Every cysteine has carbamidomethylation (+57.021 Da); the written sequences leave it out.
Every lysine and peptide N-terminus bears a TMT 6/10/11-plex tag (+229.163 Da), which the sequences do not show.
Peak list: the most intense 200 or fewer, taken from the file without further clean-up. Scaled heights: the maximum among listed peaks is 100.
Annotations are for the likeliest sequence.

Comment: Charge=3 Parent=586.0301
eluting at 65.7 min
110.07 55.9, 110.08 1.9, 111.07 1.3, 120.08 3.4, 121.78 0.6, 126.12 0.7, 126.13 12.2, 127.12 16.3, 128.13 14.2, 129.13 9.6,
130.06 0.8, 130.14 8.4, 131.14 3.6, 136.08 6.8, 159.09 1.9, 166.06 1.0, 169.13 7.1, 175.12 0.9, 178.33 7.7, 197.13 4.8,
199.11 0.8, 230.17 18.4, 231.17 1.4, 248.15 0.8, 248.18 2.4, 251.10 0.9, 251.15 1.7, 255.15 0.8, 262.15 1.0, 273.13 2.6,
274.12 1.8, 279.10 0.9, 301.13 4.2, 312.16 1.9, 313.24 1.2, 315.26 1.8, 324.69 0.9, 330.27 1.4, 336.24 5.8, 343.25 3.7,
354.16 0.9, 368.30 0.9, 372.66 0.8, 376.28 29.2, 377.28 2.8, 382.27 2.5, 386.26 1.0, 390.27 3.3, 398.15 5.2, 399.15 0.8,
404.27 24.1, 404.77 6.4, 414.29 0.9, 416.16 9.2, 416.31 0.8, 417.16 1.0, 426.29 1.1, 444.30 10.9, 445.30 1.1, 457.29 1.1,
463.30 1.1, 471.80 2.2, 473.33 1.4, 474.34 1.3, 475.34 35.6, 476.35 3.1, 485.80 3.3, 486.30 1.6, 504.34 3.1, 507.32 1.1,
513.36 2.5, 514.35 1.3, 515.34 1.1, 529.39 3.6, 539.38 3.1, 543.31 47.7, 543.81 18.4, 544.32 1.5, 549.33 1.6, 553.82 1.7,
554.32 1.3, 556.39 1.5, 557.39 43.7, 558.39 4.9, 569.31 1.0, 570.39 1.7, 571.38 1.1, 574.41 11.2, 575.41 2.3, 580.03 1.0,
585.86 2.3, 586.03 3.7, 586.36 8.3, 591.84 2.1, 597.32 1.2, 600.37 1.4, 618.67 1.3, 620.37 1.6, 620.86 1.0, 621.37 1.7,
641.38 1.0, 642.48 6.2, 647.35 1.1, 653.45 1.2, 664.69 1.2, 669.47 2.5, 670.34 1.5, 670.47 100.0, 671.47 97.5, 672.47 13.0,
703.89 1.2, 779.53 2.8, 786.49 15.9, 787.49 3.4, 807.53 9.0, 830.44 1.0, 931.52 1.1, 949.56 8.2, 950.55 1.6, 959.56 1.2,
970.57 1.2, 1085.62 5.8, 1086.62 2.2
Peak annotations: 110.07 (Imm-H), 111.07 (Imm-H iso1), 126.12 (reporter ion), 126.13 (reporter ion), 127.12 (reporter ion), 128.13 (reporter ion), 129.13 (reporter ion), 130.14 (reporter ion), 131.14 (reporter ion), 136.08 (Imm-Y), 169.13 (int. PV-CO), 197.13 (int. PV), 230.17 (tag ion), 231.17 (tag ion iso1), 251.10 (int. YD-CO), 251.15 (int. LH), 273.13 (int. HY-CO), 279.10 (int. YD), 301.13 (int. HY), 312.16 (int. DPV), 315.26 (a1), 336.24 (y4 2+), 343.25 (b1), 376.28 (y1), 377.28 (y1 iso1), 404.27 (b5 2+), 404.77 (b5 2+ iso1), 416.16 (int. HYD), 416.31 (a2), 417.16 (int. HYD iso1), 426.29 (b2-H2O), 444.30 (b2), 475.34 (y2), 476.35 (y2 iso1), 485.80 (b6 2+), 486.30 (b6 2+ iso1), 529.39 (a3), 539.38 (b3-H2O), 543.31 (b7 2+), 543.81 (b7 2+ iso1), 557.39 (b3), 558.39 (b3 iso1), 574.41 (y3), 575.41 (y3 iso1), 580.03 (p-H2O 3+), 591.84 (b8 2+), 641.38 (b9 2+), 642.48 (a4), 670.47 (b4), 786.49 (y5), 787.49 (y5 iso1), 807.53 (b5), 949.56 (y6), 1085.62 (b7), 1086.62 (b7 iso1)
Best candidate: LTLLHYDPVVK 99%
PTMs: only the fixed ones; Calculated mass: 1755.0700 Da; Cleavages seen: 10 of 10; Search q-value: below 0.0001; Order not fixed by the main ion series: none

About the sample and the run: Sample: Homo sapiens. Recorded for this sample: material: cultured cells. The digesting enzyme was trypsin. Spectra were recorded on Orbitrap Fusion Lumos using HCD fragmentation.